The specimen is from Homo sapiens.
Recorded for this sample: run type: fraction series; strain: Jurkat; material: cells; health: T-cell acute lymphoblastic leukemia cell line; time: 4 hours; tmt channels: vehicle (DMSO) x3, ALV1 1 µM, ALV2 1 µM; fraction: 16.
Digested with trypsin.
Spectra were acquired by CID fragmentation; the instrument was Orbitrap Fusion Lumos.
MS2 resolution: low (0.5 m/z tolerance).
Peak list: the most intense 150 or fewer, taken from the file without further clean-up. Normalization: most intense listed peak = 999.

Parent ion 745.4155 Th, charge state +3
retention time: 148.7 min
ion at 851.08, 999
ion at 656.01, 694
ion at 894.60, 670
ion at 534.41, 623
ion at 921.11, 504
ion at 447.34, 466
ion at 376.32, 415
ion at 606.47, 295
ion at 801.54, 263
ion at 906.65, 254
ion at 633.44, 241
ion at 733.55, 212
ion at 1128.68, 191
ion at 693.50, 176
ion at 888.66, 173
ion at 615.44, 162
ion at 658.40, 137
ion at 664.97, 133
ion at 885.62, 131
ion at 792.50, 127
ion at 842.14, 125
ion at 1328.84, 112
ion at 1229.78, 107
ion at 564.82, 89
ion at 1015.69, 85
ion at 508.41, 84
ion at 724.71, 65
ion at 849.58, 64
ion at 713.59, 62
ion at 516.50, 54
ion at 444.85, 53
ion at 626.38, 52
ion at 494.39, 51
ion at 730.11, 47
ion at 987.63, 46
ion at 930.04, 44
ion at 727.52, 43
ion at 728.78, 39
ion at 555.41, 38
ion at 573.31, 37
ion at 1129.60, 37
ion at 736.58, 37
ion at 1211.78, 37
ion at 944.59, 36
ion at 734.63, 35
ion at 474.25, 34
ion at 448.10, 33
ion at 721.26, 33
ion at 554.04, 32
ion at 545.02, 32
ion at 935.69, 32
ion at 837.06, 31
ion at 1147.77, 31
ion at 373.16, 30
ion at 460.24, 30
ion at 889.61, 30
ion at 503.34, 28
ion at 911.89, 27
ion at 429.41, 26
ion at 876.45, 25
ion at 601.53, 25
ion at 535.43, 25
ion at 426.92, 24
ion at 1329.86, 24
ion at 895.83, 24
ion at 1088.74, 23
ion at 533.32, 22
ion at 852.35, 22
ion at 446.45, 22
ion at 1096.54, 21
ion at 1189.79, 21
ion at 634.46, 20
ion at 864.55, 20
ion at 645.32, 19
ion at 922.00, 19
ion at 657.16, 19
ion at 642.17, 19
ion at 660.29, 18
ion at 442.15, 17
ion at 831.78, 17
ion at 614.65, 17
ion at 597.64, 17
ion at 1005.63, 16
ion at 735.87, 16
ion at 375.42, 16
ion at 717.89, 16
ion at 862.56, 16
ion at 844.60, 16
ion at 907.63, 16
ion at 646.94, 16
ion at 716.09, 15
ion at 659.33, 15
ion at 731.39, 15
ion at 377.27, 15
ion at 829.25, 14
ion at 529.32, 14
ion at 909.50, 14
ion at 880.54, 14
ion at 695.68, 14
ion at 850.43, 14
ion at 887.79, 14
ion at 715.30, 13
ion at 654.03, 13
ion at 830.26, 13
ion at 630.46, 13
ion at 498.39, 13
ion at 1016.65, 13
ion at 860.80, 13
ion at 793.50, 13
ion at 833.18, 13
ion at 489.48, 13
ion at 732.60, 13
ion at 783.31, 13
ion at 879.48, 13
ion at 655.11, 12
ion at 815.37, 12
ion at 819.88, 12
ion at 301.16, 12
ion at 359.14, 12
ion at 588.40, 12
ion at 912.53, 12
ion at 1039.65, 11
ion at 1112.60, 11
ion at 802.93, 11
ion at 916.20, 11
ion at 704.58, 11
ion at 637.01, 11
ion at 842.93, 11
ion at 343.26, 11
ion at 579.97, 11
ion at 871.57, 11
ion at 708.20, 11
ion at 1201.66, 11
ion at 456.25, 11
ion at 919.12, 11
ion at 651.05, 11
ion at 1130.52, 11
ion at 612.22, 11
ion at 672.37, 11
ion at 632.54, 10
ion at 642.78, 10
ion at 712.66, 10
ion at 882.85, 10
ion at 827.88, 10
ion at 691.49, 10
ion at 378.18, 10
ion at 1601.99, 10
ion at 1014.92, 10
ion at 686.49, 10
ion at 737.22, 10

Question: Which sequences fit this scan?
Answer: [TMT6plex]-ALDEPPYLTVGTDVSAK[TMT6plex], near certain

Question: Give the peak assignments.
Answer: 376.32: y1 +K[TMT6plex], 447.34: y2 +A, 534.41: y3 +S, 633.44: y4 +V, 849.58: y6 +TD, 906.65: y7 +G, 503.34: y8++ +V, 554.04: y9++ +T, 658.40: b4, 1015.69: b7 +PPY, 508.41: b7++, 1128.68: b8 +L, 564.82: b8++, 1229.78: b9 +T, 1328.84: b10 +V, 664.97: b10++, 693.50: b11++ +G, 801.54: b13++ +TD, 851.08: b14++ +V, 894.60: b15++ +S, 930.04: b16++ +A, 429.41: y2-H2O, 494.39: y8-H2O++, 545.02: y9-H2O++, 601.53: y10-H2O++, 1211.78: b9-H2O, 606.47: b9-H2O++, 656.01: b10-H2O++, 792.50: b13-H2O++, 842.14: b14-H2O++, 885.62: b15-H2O++, 921.11: b16-H2O++, 727.52: a5, 615.44: b9++ or y4-H2O, 377.27: y1 isotope, 535.43: y3 isotope, 634.46: y4 isotope, 659.33: b4 isotope, 850.43: y6 isotope, 907.63: y7 isotope, 1016.65: b7 isotope, 1129.60: b8 isotope, 1329.86: b10 isotope

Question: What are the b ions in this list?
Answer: b4, b7, b8, b9, b10, b11, b13, b14, b15 and b16.

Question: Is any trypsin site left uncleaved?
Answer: No site was missed.